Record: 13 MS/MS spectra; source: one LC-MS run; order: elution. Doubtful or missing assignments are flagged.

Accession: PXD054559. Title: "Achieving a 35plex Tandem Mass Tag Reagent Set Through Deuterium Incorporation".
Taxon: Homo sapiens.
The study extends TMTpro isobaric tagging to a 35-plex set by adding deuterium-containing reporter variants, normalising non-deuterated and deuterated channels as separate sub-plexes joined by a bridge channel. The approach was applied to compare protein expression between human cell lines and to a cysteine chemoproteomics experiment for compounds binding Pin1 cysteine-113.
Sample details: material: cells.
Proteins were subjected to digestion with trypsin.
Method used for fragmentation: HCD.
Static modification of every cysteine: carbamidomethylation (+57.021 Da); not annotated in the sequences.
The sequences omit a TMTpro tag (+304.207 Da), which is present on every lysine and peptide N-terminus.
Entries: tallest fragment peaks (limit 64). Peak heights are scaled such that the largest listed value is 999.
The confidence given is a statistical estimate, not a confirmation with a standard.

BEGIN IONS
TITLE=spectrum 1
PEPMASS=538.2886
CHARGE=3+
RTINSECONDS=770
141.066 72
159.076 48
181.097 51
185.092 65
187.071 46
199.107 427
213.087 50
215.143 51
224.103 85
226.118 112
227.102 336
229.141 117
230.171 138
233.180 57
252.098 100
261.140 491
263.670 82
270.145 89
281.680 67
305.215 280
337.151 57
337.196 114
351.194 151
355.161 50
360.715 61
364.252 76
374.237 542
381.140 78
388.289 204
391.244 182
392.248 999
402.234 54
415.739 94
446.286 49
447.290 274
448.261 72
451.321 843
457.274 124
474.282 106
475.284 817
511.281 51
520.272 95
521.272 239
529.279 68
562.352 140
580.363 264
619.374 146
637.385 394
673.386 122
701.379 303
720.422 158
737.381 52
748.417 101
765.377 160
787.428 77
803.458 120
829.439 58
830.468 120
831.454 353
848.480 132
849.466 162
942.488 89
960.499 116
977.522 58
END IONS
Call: no peptide assigned

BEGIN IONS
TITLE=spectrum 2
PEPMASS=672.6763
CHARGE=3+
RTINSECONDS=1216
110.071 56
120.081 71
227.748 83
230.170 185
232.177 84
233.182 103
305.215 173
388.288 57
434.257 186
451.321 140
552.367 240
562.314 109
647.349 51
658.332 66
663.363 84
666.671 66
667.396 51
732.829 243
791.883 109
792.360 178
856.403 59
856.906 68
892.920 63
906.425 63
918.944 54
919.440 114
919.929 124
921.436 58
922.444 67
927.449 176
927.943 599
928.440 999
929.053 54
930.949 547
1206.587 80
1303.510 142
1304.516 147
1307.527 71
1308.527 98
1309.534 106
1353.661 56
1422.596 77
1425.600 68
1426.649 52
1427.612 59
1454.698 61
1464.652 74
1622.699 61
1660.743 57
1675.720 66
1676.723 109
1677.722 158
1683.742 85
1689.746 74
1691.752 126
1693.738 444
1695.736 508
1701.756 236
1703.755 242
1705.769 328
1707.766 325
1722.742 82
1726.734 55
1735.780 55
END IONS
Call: not identified

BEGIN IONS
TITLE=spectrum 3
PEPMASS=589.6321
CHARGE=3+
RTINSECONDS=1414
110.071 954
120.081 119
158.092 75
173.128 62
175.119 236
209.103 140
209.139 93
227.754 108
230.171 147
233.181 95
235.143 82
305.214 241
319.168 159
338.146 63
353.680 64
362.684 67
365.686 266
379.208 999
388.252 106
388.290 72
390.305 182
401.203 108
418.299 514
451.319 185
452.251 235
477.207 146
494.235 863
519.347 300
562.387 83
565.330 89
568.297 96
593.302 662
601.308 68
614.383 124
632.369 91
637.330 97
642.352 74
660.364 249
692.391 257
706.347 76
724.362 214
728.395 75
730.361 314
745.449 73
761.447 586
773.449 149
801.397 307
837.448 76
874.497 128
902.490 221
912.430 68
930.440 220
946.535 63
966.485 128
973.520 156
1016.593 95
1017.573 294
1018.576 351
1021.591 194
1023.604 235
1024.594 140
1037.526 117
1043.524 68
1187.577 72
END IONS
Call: M[Oxidation]QGSLEAHVN[Deamidated]GFR
Confidence in the match: confident
Lower-ranked matches: none found
Error: +0.1 ppm; Cleavages seen: 11 of 12; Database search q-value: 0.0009; From protein: FACT complex subunit SPT16 (SUPT16H, Q9Y5B9); Protein's organism: Homo sapiens
Identified fragments: immonium H at 110.071, immonium F at 120.081, y(1)-NH3+ at 158.092, y(1)+ at 175.119, internal AH at 209.103, cleaved tag at 305.214, internal EAH at 338.146, y(6)++ at 365.686, y(3)+ at 379.208, y(7)++ at 401.203, b(1)+ at 452.251, y(4)-NH3+ at 477.207, y(4)+ at 494.235, p-CH4SO+++ at 568.297, y(5)+ at 593.302, b(3)+ at 637.330, b(4)-CH4SO+ at 660.364, b(4)-H2O+ at 706.347, b(4)+ at 724.362, y(6)+ at 730.361, b(5)-CH4SO+ at 773.449, y(7)+ at 801.397, b(5)+ at 837.448, b(6)-CH4SO+ at 902.490, y(8)-H2O+ at 912.430, y(8)+ at 930.440, b(6)+ at 966.485, b(7)-CH4SO+ at 973.520, b(7)+ at 1037.526, y(9)+ at 1043.524, y(11)+ at 1187.577

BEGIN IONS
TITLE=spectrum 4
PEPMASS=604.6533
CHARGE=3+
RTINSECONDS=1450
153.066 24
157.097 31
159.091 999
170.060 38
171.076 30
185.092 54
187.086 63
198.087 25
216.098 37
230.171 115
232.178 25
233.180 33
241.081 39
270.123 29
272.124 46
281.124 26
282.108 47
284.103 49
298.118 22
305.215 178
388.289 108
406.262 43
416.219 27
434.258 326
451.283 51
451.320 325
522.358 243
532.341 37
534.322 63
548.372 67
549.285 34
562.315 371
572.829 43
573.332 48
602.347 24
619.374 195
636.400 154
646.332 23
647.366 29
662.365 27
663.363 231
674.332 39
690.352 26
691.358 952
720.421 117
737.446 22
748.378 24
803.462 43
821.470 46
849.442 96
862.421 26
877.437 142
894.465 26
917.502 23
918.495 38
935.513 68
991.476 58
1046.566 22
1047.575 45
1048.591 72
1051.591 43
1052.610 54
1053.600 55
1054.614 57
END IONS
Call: unidentified

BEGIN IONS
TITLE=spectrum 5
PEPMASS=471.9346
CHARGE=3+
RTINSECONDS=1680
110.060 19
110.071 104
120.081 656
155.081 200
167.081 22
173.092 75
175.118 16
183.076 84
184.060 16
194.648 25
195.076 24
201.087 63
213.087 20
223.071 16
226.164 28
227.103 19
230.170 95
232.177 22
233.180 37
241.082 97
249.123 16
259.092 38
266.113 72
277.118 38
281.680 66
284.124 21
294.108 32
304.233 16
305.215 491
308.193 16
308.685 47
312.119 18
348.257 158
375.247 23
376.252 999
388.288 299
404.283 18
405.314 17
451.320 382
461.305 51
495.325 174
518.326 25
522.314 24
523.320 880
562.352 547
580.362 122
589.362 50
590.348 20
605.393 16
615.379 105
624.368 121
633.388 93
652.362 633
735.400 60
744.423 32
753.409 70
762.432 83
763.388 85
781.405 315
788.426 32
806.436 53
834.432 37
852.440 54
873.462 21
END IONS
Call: AFEEAE[Dehydrated]K
Confidence in the match: fairly confident
Lower-ranked matches: none found
Error: +1.6 ppm; Cleavages seen: 6 of 6; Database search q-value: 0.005; From protein: Transitional endoplasmic reticulum ATPase (VCP, P55072); Protein's organism: Homo sapiens
Identified fragments: immonium F at 120.081, internal AE[Dehydrated]-CO at 155.081, internal EA-CO at 173.092, internal AE[Dehydrated] at 183.076, internal EA at 201.087, y(1)++ at 226.164, internal EE-H2O at 241.082, internal FE-CO at 249.123, internal EE at 259.092, internal FE at 277.118, y(2)++ at 281.680, internal EAE[Dehydrated]-H2O at 294.108, cleaved tag at 305.215, y(3)-H2O++ at 308.193, y(3)-NH3++ at 308.685, internal EAE[Dehydrated] at 312.119, a(1)+ at 348.257, b(1)+ at 376.252, y(1)+ at 451.320, a(2)+ at 495.325, b(2)+ at 523.320, y(2)+ at 562.352, y(3)-H2O+ at 615.379, a(3)+ at 624.368, y(3)+ at 633.388, b(3)+ at 652.362, y(4)-H2O+ at 744.423, a(4)+ at 753.409, y(4)+ at 762.432, b(4)-H2O+ at 763.388, b(4)+ at 781.405, b(5)-H2O+ at 834.432, b(5)+ at 852.440, y(5)-H2O+ at 873.462

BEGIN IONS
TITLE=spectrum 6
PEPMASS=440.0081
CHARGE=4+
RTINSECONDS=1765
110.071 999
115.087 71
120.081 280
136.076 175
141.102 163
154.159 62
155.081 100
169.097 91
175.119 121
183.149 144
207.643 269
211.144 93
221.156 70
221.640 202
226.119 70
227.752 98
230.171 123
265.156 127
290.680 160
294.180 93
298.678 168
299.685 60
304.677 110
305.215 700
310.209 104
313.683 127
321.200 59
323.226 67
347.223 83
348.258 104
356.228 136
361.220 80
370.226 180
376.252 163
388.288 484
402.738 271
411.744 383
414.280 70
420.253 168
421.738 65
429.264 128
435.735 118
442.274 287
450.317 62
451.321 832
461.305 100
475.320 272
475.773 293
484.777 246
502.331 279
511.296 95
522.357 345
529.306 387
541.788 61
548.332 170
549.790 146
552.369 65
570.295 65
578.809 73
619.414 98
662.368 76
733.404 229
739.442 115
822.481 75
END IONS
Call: HSPLT[Dehydrated]QMGPAK
Confidence in the match: fairly confident
Lower-ranked matches: none found
Error: +4.7 ppm; Cleavages seen: 9 of 10; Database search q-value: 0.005; From protein: Small ribosomal subunit protein bS1m (MRPS28, Q9Y2Q9); Protein's organism: Homo sapiens
Identified fragments: immonium H at 110.071, internal PA-CO at 141.102, internal GP at 155.081, internal PA at 169.097, internal PL-CO at 183.149, internal PL at 211.144, b(1)++ at 221.640, internal GPA at 226.119, b(2)++ at 265.156, internal PLT[Dehydrated] at 294.180, b(3)-H2O++ at 304.677, cleaved tag at 305.215, y(3)++ at 310.209, b(3)++ at 313.683, b(4)-H2O++ at 361.220, b(4)++ at 370.226, b(5)-H2O++ at 402.738, b(5)++ at 411.744, a(1)+ at 414.280, b(1)+ at 442.274, y(1)+ at 451.321, b(6)++ at 475.773, b(2)-H2O+ at 511.296, y(2)+ at 522.357, b(2)+ at 529.306, y(3)+ at 619.414, b(4)+ at 739.442, b(5)+ at 822.481

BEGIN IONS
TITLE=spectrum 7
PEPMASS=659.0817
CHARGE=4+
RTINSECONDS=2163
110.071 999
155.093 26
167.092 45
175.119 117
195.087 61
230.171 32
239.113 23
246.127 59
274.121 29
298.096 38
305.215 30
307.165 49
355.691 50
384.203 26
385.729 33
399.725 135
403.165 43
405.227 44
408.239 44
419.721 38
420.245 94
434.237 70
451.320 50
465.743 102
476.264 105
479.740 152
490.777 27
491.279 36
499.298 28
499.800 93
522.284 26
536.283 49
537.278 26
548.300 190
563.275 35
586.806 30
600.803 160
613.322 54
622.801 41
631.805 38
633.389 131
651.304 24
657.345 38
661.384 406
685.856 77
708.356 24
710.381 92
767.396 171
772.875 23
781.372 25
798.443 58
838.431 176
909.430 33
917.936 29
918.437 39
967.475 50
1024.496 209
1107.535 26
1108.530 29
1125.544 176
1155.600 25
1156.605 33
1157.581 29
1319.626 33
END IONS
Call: DAGLHCLELGHTGEAGPHAMVR selected as M+1
Confidence in the match: confident
Lower-ranked matches: none found
Cleavages seen: 20 of 21; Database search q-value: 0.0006; From protein: Phosphoribosylformylglycinamidine synthase (PFAS, O15067); Protein's organism: Homo sapiens
Identified fragments: immonium H at 110.071, internal GH-CO at 167.092, y(1)+ at 175.119, internal GH at 195.087, internal HT at 239.113, internal CL-CO at 246.127, internal CL at 274.121, internal HC at 298.096, cleaved tag at 305.215, y(5)++ at 307.165, y(6)++ at 355.691, y(7)++ at 384.203, b(5)++ at 399.725, internal CLE at 403.165, y(3)+ at 405.227, y(8)++ at 419.721, b(1)+ at 420.245, y(4)+ at 476.264, b(6)++ at 479.740, b(2)+ at 491.279, b(7)++ at 536.283, b(3)+ at 548.300, y(11)++ at 563.275, b(8)++ at 600.803, y(5)+ at 613.322, y(12)-H2O++ at 622.801, y(12)++ at 631.805, a(4)+ at 633.389, b(9)++ at 657.345, b(4)+ at 661.384, b(10)++ at 685.856, y(6)+ at 710.381, y(7)+ at 767.396, y(15)++ at 781.372, b(5)+ at 798.443, y(8)+ at 838.431, y(17)-NH3++ at 909.430, y(17)++ at 917.936, y(17)++ isotope at 918.437, y(9)+ at 967.475, y(10)+ at 1024.496, y(11)-H2O+ at 1107.535, y(11)-H2O+ isotope at 1108.530, y(11)+ at 1125.544, y(13)+ at 1319.626

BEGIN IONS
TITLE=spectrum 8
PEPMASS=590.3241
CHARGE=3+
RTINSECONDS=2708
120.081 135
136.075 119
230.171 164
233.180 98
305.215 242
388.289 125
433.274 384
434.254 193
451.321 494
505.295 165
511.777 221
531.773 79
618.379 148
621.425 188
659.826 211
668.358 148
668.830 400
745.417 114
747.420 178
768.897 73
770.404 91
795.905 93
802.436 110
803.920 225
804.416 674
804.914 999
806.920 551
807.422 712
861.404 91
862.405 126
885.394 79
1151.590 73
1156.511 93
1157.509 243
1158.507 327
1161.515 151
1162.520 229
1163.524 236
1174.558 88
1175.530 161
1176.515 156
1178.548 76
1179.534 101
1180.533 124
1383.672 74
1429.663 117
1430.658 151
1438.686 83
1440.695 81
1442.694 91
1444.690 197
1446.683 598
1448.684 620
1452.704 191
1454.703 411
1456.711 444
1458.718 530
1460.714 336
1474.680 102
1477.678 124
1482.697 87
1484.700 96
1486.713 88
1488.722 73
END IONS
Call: EAIEGTYIDK + a sodium ion in place of a proton (+21.982 Da) (site open)
Confidence in the match: tentative
Lower-ranked matches: none found
Identified fragments: immonium Y at 136.075, cleaved tag at 305.215, b(1)+ at 434.254, y(1)+ at 451.321, b(2)+ at 505.295, y(6)++ at 511.777, b(3)+ at 618.379, y(9)++ at 668.358, b(4)+ at 747.420, y(7)+ at 1151.590

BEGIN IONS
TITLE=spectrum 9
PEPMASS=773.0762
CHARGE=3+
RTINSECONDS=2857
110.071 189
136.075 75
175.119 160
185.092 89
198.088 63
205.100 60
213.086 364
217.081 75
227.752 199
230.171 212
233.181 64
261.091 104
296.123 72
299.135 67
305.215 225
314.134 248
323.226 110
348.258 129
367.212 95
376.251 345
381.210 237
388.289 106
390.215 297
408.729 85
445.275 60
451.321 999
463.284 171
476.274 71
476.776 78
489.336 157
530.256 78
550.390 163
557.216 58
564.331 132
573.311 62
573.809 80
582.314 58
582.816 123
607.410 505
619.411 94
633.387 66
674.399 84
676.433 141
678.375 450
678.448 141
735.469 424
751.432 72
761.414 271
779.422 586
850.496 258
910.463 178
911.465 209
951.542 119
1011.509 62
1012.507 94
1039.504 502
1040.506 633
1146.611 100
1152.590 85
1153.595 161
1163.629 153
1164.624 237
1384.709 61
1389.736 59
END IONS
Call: ASTNTMELPDTN[Deamidated]GAGVK selected as M+2
Confidence in the match: fairly confident
Lower-ranked matches: none found
Cleavages seen: 15 of 16; From protein: Leucine zipper protein 1 (LUZP1, Q86V48); Protein's organism: Homo sapiens
Identified fragments: internal PD-CO at 185.092, internal PD at 213.086, internal DT at 217.081, internal ME at 261.091, internal PDT-H2O at 296.123, cleaved tag at 305.215, internal PDT at 314.134, a(1)+ at 348.258, b(1)+ at 376.251, b(2)-H2O+ at 445.275, y(1)+ at 451.321, b(2)+ at 463.284, y(7)++ at 476.274, y(7)++ isotope at 476.776, y(2)+ at 550.390, b(3)+ at 564.331, y(9)-H2O++ at 573.311, y(9)-H2O++ isotope at 573.809, y(9)++ at 582.314, y(9)++ isotope at 582.816, y(3)+ at 607.410, b(4)+ at 678.375, y(4)+ at 678.448, y(5)+ at 735.469, a(5)+ at 751.432, b(5)-H2O+ at 761.414, b(5)+ at 779.422, y(6)+ at 850.496, b(6)+ at 910.463, b(6)+ isotope at 911.465, y(7)+ at 951.542, a(7)+ at 1011.509, a(7)+ isotope at 1012.507, b(7)+ at 1039.504, b(7)+ isotope at 1040.506, b(8)+ at 1152.590, b(8)+ isotope at 1153.595, y(9)+ at 1163.629, y(9)+ isotope at 1164.624

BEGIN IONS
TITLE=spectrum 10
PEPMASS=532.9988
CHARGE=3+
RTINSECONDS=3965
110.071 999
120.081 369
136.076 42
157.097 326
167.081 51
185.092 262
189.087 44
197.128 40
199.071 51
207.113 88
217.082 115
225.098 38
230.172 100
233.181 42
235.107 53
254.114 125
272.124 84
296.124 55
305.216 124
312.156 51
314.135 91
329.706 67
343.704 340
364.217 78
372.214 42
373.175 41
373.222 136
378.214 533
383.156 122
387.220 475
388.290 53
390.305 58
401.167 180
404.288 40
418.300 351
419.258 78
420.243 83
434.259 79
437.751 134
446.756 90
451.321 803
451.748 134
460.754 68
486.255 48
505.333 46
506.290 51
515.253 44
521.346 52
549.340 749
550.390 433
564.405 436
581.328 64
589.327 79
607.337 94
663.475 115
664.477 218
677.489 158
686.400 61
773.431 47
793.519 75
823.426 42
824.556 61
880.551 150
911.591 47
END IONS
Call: LMHSFILK
Confidence in the match: confident
Lower-ranked matches: none found
Error: +1.7 ppm; Cleavages seen: 7 of 7; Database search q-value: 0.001; From protein: Dynein light chain roadblock-type 1 (DYNLRB1, Q9NP97); Protein's organism: Homo sapiens
Identified fragments: immonium H at 110.071, immonium F at 120.081, internal SF-CO at 207.113, internal HS at 225.098, internal SF at 235.107, cleaved tag at 305.216, b(3)++ at 343.704, b(4)-H2O++ at 378.214, b(4)++ at 387.220, a(1)+ at 390.305, b(1)+ at 418.300, y(1)+ at 451.321, b(5)-H2O++ at 451.748, b(5)++ at 460.754, a(2)+ at 521.346, b(2)+ at 549.340, y(2)+ at 564.405, y(3)+ at 677.489, b(3)+ at 686.400, b(4)+ at 773.431, y(4)+ at 824.556, y(5)+ at 911.591

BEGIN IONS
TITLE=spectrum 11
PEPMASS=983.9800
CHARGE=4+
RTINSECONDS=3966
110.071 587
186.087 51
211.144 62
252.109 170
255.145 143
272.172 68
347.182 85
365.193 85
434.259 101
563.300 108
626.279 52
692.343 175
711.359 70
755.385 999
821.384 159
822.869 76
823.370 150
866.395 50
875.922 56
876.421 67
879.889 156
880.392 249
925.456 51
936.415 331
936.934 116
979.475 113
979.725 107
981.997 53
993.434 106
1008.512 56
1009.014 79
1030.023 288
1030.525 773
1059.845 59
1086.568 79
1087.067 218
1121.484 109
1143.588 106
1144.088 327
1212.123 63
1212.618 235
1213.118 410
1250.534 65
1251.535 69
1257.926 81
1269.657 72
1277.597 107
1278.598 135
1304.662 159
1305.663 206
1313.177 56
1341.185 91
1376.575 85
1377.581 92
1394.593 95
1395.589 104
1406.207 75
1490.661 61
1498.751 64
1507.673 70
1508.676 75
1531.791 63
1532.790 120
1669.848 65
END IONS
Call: EEEEDGQEGSIHNLPLVTSQ[Deamidated]RPFYDGPMPTPR selected as M+2
Confidence in the match: leaning
Lower-ranked matches: EEEEDGQEGSIHNLPLVTSQRPFYDGPMPTPR selected as M+3 (doubtful)
From protein: WD repeat and HMG-box DNA-binding protein 1 (WDHD1, O75717); Protein's organism: Homo sapiens
Identified fragments under the best match: immonium H at 110.071, internal GQ at 186.087, internal LP at 211.144, internal HN at 252.109, y(2)-NH3+ at 255.145, y(2)+ at 272.172, internal IHN at 365.193, b(1)+ at 434.259, b(2)+ at 563.300, b(3)+ at 692.343, y(7)+ at 755.385, b(4)+ at 821.384, b(12)++ at 822.869, b(12)++ isotope at 823.370, y(15)++ at 875.922, y(15)++ isotope at 876.421, b(13)++ at 879.889, b(13)++ isotope at 880.392, y(16)++ at 925.456, b(5)+ at 936.415, y(17)++ at 981.997, b(6)+ at 993.434, y(18)++ at 1030.525, y(19)++ at 1087.067, b(7)+ at 1121.484, y(20)++ at 1144.088, y(21)++ at 1212.618, y(21)++ isotope at 1213.118, b(8)+ at 1250.534, b(8)+ isotope at 1251.535, y(11)+ at 1277.597, y(11)+ isotope at 1278.598, y(24)++ at 1341.185, b(10)-H2O+ at 1376.575, b(10)-NH3+ at 1377.581, b(10)+ at 1394.593, b(10)+ isotope at 1395.589, b(11)-NH3+ at 1490.661, b(11)+ at 1507.673, b(11)+ isotope at 1508.676

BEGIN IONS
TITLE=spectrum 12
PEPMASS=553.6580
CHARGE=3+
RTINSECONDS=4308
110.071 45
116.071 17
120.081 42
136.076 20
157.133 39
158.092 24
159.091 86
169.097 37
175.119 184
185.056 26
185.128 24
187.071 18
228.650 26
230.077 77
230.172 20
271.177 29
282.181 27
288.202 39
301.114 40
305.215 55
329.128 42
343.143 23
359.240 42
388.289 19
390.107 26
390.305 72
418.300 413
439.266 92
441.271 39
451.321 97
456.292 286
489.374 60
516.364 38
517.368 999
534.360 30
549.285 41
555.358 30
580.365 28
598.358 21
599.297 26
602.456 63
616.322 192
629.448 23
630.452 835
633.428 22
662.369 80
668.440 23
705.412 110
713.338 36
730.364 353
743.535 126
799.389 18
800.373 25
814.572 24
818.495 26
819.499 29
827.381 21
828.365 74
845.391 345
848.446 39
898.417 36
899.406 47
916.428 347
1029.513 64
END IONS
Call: LVILAN[Deamidated]NCPALR
Confidence in the match: confident
Lower-ranked matches: none found
Error: +0.7 ppm; Cleavages seen: 11 of 11; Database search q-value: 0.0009; From protein: Large ribosomal subunit protein eL30 (RPL30, P62888); Protein's organism: Homo sapiens
Identified fragments: internal LA-CO at 157.133, y(1)-NH3+ at 158.092, internal PA at 169.097, y(1)+ at 175.119, internal LA at 185.128, internal AN[Deamidated] at 187.071, y(4)++ at 228.650, internal N[Deamidated]N at 230.077, y(2)-NH3+ at 271.177, internal PAL at 282.181, y(2)+ at 288.202, internal AN[Deamidated]N at 301.114, cleaved tag at 305.215, internal CPA at 329.128, y(3)+ at 359.240, internal N[Deamidated]NC at 390.107, a(1)+ at 390.305, b(1)+ at 418.300, y(4)-NH3+ at 439.266, y(4)+ at 456.292, a(2)+ at 489.374, b(2)+ at 517.368, y(5)-NH3+ at 599.297, a(3)+ at 602.456, y(5)+ at 616.322, b(3)+ at 630.452, y(6)-NH3+ at 713.338, y(6)+ at 730.364, b(4)+ at 743.535, b(5)+ at 814.572, y(7)-NH3+ at 828.365, y(7)+ at 845.391, y(8)-NH3+ at 899.406, y(8)+ at 916.428, y(9)+ at 1029.513

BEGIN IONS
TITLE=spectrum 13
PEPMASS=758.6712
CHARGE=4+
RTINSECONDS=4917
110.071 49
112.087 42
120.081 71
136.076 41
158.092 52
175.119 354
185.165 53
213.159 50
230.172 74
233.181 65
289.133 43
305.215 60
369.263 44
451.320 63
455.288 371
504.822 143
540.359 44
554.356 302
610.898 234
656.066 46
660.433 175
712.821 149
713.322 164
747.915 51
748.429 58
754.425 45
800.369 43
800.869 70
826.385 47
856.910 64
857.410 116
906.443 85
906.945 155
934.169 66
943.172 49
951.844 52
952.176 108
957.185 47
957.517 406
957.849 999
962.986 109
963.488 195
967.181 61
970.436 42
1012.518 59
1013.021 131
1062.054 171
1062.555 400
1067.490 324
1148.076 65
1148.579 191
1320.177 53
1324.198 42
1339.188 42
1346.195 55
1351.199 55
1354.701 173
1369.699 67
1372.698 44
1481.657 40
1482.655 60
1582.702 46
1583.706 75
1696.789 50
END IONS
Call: KGDVVIVLTGW[Dioxidation]RPGSGFTNTMR
Confidence in the match: fairly confident
Lower-ranked matches: none found
Error: -0.4 ppm; Cleavages seen: 11 of 21; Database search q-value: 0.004; From protein: Pyruvate kinase PKM (PKM, P14618); Protein's organism: Homo sapiens
Identified fragments: immonium R-NH3 at 112.087, immonium F at 120.081, y(1)-NH3+ at 158.092, y(1)+ at 175.119, y(2)-NH3+ at 289.133, cleaved tag at 305.215, b(1)++ at 369.263, b(3)++ at 455.288, b(4)++ at 504.822, b(5)++ at 554.356, b(6)++ at 610.898, b(7)++ at 660.433, y(12)-NH3++ at 712.821, y(12)-NH3++ isotope at 713.322, y(14)++ at 800.369, y(14)++ isotope at 800.869, y(7)+ at 826.385, y(15)++ at 856.910, y(15)++ isotope at 857.410, y(16)++ at 906.443, y(16)++ isotope at 906.945, y(17)++ at 962.986, y(17)++ isotope at 963.488, y(9)+ at 970.436, y(18)++ at 1012.518, y(18)++ isotope at 1013.021, y(19)++ at 1062.054, y(19)++ isotope at 1062.555, y(10)+ at 1067.490, y(21)++ at 1148.076, y(13)-NH3+ at 1481.657, y(13)-NH3+ isotope at 1482.655, y(14)-NH3+ at 1582.702, y(14)-NH3+ isotope at 1583.706